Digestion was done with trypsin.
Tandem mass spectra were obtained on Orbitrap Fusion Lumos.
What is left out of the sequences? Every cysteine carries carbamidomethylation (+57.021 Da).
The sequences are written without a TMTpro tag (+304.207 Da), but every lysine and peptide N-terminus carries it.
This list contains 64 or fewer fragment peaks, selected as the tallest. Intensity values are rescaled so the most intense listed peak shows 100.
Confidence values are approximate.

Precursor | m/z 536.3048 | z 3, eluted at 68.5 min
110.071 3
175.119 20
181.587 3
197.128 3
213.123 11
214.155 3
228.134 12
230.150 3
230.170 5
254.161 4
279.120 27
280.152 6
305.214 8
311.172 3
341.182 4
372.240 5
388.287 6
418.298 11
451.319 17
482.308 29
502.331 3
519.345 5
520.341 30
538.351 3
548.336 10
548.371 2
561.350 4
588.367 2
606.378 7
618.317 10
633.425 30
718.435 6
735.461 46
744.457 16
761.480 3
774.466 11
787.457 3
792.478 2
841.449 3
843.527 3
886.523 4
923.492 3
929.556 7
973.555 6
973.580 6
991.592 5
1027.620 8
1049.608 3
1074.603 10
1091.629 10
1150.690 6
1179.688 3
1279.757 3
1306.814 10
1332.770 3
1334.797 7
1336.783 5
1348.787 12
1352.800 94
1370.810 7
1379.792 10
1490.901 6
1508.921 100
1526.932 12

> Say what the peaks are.
y1 (175.119); y4 (482.308); y6 (735.461); b1 (418.298); b2 (519.345); b3 (606.378); y6-NH3 (718.435); y10-H3PO4 (1091.629); b3-H2O (588.367); b5-H3PO4 (774.466); b7-H3PO4 (1027.620); internal-PRPPI (561.350); tag ion (305.214)

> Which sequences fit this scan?
* ITSVS[+79.9663]PRPPIR - 99%

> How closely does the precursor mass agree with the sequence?
The m/z should be 536.3049 in theory, so the error is -0.2 ppm.

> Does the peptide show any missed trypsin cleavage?
No missed sites.

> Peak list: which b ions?
b1, b2 and b3.